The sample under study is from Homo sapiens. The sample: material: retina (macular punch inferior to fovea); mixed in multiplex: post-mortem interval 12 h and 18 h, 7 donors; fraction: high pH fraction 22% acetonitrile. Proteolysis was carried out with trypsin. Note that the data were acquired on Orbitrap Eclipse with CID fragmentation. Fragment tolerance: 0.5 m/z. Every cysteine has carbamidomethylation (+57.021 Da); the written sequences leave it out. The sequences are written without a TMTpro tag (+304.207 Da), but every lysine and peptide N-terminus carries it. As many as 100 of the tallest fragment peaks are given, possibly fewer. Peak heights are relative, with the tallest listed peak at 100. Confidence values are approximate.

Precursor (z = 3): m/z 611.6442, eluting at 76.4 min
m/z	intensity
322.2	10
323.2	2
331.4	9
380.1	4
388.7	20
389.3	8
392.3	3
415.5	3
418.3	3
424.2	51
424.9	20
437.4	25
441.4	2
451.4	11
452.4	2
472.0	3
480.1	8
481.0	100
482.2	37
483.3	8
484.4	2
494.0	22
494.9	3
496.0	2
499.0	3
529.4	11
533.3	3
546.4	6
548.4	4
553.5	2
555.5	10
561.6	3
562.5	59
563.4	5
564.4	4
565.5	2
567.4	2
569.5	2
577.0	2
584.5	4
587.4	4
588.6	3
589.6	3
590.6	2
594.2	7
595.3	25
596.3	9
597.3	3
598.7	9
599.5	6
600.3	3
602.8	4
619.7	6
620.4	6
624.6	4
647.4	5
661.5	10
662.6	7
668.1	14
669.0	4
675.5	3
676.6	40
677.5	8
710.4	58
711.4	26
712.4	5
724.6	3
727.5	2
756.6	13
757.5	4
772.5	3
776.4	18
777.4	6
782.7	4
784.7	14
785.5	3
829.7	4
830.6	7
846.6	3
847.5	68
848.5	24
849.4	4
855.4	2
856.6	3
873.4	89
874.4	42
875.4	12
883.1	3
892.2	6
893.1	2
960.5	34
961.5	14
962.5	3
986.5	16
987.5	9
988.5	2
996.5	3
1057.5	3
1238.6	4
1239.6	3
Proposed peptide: IDNEALYDICFR
Estimated probability: 99%
Alternative assignments: none close
Chemical formula: C75[13C]7H126N18[15N]2O25S
Calculated monoisotopic mass: 1831.9099 Da
Precursor mass error: +0.5 ppm
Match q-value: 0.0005
Stretches of unproven order: F11-R12
Explained peaks:
322.2  y2+
482.2  y3+
595.3  y4+
710.4  y5+
873.4  y6+
437.4  y6++
986.5  y7+
494.0  y7++
1057.5  y8+
529.4  y8++
418.3  b1+
533.3  b2+
647.4  b3+
776.4  b4+
847.5  b5+
424.2  b5++
960.5  b6+
481.0  b6++
562.5  b7++
1238.6  b8+
676.6  b9++
756.6  b10++
483.3  y3+ 13C
596.3  y4+ 13C
711.4  y5+ 13C
777.4  b4+ 13C
848.5  b5+ 13C
874.4  y6+ 13C
961.5  b6+ 13C
987.5  y7+ 13C
1239.6  b8+ 13C